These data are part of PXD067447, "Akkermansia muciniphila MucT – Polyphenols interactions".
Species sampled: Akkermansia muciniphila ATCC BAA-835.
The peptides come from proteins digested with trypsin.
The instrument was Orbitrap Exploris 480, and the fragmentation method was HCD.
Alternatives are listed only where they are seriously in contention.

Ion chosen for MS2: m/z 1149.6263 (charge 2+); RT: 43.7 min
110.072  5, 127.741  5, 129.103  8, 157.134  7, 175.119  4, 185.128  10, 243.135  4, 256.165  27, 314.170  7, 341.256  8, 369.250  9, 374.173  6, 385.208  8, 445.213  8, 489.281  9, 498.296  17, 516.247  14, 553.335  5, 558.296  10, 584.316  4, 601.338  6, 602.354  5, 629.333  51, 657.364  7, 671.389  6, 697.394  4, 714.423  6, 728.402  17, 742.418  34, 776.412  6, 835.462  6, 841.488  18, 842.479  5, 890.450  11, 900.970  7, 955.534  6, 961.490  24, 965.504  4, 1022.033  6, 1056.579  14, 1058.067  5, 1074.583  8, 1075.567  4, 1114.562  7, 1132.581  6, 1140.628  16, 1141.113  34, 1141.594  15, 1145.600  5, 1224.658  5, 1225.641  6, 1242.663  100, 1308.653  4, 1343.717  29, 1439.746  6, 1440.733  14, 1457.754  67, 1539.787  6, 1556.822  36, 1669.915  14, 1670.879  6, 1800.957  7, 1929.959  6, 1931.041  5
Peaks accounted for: 129.103 y1-H2O, 157.134 a2, 185.128 b2, 243.135 internal-IE, 256.165 b3, 314.170 internal-AIE, 341.256 a4, 369.250 b4, 374.173 internal-IEM, 445.213 internal-AIEM, 489.281 y4, 498.296 b5, 601.338 a6, 602.354 y5, 629.333 b6, 714.423 a7, 742.418 b7, 776.412 y6, 835.462 y15²⁺, 841.488 b8, 890.450 y7, 900.970 y16²⁺, 955.534 b9, 961.490 y8, 965.504 y17²⁺, 1022.033 y18²⁺, 1056.579 b10, 1074.583 y9, 1140.628 precursor-H2O²⁺, 1141.113 precursor-NH3²⁺, 1145.600 y10, 1224.658 b12, 1225.641 y11-NH3, 1242.663 y11, 1343.717 y12, 1439.746 y13-H2O, 1440.733 y13-NH3, 1457.754 y13, 1539.787 y14-NH3, 1556.822 y14, 1669.915 y15, 1800.957 y16, 1929.959 y17
Possible peptides:
1. ALAIEMLVNTPAIANC[+71.0371]IREGK	90%
PTMs: propionamide on C16
Elemental formula: C99H172N28O30S2
Calculated monoisotopic mass: 2297.2236 Da
Precursor mass error: +6.3 ppm
Matched intensity: 82%
Cleavages seen: 16 of 20
Neutral mass: 2297.238 Da
Stretches of unproven order: A1-L2, R18-K21